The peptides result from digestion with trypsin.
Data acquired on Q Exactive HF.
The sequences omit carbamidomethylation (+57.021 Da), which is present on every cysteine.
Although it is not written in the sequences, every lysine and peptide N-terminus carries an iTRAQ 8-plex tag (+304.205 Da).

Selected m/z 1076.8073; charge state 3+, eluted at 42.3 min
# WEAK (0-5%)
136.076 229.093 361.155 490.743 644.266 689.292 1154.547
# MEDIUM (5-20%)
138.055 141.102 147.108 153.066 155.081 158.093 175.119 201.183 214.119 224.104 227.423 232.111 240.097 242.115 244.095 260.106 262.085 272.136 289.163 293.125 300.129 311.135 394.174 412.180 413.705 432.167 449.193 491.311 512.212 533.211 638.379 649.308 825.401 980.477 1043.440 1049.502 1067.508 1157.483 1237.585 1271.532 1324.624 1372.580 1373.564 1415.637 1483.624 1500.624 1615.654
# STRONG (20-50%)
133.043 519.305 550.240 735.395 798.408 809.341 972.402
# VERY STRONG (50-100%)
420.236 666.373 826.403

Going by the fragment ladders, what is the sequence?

The precursor m/z of 1076.8073 at charge 3+ translates to a neutral mass of 3227.400 Da.

y series (read from the C-terminus; start 19.018, water plus a proton):
y1 175.119: +156.101 = R
y2 289.163: +114.044 = N
y3 449.193: +160.030 = C(+57.02)
y4 550.240: +101.047 = T
y5 649.308: +99.068 = V
y6 809.341: +160.033 = C(+57.02)
y7 972.402: +163.061 = Y
y8 1043.440: +71.038 = A
y9 1157.483: +114.043 = N
y10 1271.532: +114.049 = N
y11 1372.580: +101.048 = T
y12 1500.624: +128.044 = Q
y13 1615.654: +115.030 = D
Difference between MH+ and the last y ion: 1612.75 = a stretch of undetermined residues

b ladder as read from the N-terminus, with a proton (1.007) as the base:
b1 420.236: +419.229 = D with the terminal +304.21
b2 519.305: +99.069 = V
b3 666.373: +147.068 = F
b4 826.403: +160.030 = C(+57.02)
b6 980.477: +154.074 = perhaps G + P (order unknown)
b7 1067.508: +87.031 = S
b8 1154.547: +87.039 = S
b10 1415.637: +261.090 = perhaps C(+57.02) + T, or M(+15.99) + N (order unknown)

Across the two ladders, b 1415.637 to the complement of y 1615.654: 198.12 = perhaps V + V

Result: DVFC(154.074 Da)SS(261.090 Da)(198.12 Da)DQTNNAYCVTCNR, incomplete where a mass is shown.

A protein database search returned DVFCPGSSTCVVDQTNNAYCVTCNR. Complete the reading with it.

154.074: PG, 154.074 by calculation
261.090: TC(cam), 261.078 by calculation
198.12: VV, 198.137 by calculation
Whole peptide: calculated 3227.405 Da, measured 3227.400.

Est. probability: 99%
Explained peaks:
133.043: imm C(cam)
136.076: imm Y
155.081: PG internal
158.093: y1-NH3
175.119: y1
224.104: PGS-H2O internal
229.093: NN internal
232.111: CV-CO internal
242.115: PGS internal
244.095: DQ internal
260.106: CV internal
262.085: TC internal
272.136: y2-NH3
289.163: y2
300.129: NNA internal
361.155: TCV internal
420.236: b1
432.167: y3-NH3
449.193: y3
491.311: a2
519.305: b2
533.211: y4-NH3
550.240: y4
638.379: a3
649.308: y5
666.373: b3
798.408: a4
809.341: y6
826.403: b4
972.402: y7
980.477: b6
1043.440: y8
1049.502: b7-H2O
1067.508: b7
1154.547: b8
1157.483: y9
1237.585: b9-H2O
1271.532: y10
1372.580: y11
1415.637: b10
1483.624: y12-NH3
1500.624: y12
1615.654: y13